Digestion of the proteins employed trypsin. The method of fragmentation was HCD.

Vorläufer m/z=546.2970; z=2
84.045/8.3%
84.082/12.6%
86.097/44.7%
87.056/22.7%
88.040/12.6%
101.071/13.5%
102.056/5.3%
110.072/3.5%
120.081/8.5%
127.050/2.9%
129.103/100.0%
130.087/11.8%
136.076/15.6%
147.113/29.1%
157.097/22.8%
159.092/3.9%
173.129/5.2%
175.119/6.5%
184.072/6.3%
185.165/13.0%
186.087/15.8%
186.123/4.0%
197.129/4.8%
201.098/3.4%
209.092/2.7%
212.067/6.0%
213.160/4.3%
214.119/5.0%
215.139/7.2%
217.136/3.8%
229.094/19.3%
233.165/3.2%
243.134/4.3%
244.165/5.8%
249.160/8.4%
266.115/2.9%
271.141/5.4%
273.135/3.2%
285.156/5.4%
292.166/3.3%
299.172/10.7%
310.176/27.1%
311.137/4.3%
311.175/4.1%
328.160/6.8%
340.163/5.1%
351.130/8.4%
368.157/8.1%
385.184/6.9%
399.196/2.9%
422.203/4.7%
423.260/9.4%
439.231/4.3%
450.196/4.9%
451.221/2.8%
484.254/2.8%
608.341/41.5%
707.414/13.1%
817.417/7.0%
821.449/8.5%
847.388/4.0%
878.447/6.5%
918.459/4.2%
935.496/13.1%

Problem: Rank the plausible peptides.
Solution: GVNNVGQIYK
Assignment confidence: secure

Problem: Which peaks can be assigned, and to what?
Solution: 129.103 is a2; 86.097 is imm L/I; 608.341 is y5; 147.113 is y1; 310.176 is y2; 157.097 is b2; 87.056 is imm N; 229.094 is NN internal; 186.087 is GQ internal; 136.076 is imm Y; 101.071 is imm Q; 707.414 is y6; 935.496 is y8; 84.082 is imm K-NH3; 130.087 is y1-NH3; 299.172 is GQI internal; 423.260 is y3; 821.449 is y7; 84.045 is imm Q-NH3; 368.157 is b4-NH3; 385.184 is b4; 328.160 is VNN internal; 271.141 is b3; 285.156 is VGQ internal; 214.119 is VN internal; 186.123 is VN-CO internal; 201.098 is NN-CO internal; 292.166 is y2-H2O; 399.196 is NVGQ internal; 484.254 is b5

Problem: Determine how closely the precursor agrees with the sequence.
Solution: Compared with the calculated m/z (546.2958), the error amounts to +2.1 ppm.

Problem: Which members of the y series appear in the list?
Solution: y1, y2, y3, y5, y6, y7 and y8.

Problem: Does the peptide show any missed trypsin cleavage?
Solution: Zero.

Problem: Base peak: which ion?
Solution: m/z 129.103 corresponds to a2, i.e. the first 2 residues (GV), charge 1+, minus CO.